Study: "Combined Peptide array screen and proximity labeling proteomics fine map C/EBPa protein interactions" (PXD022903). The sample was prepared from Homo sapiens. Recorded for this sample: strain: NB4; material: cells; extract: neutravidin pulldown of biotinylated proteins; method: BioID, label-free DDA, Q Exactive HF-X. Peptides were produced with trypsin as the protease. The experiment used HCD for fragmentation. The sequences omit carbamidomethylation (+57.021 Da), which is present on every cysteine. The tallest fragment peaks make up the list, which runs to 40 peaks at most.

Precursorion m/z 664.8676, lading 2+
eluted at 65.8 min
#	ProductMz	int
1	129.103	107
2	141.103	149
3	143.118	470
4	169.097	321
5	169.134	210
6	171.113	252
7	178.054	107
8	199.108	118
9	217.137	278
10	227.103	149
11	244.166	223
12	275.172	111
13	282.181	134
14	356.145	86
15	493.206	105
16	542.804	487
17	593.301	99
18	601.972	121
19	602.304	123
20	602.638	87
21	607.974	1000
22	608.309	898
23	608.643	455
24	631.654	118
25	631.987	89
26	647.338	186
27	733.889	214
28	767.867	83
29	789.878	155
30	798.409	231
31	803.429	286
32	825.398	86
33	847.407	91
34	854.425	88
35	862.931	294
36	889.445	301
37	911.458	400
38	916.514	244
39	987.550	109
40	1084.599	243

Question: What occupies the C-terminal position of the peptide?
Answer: Lysine (K).

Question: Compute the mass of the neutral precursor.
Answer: (m/z − 1.00728) × 2 = 1327.721 Da.

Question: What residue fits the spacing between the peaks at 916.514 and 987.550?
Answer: The gap comes to 71.036. The residue that fits is alanine (A), residue mass 71.037.

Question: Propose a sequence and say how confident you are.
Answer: LMPALGVSVADQK, confident, 99%

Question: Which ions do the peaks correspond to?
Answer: 129.103 -> y1-H2O | 217.137 -> a2 | 275.172 -> y2 | 282.181 -> internal-PAL | 542.804 -> y11(2+) | 647.338 -> y6 | 803.429 -> y8 | 916.514 -> y9 | 987.550 -> y10 | 1084.599 -> y11

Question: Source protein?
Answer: Nuclear factor related to kappa-B-binding protein (NFRKB, Q6P4R8), residues 1060 to 1072.

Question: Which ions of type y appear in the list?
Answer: y2, y6, y8, y9, y10 and y11.

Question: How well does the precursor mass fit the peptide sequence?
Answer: Since the calculated m/z is 664.8658, the error works out to +2.8 ppm.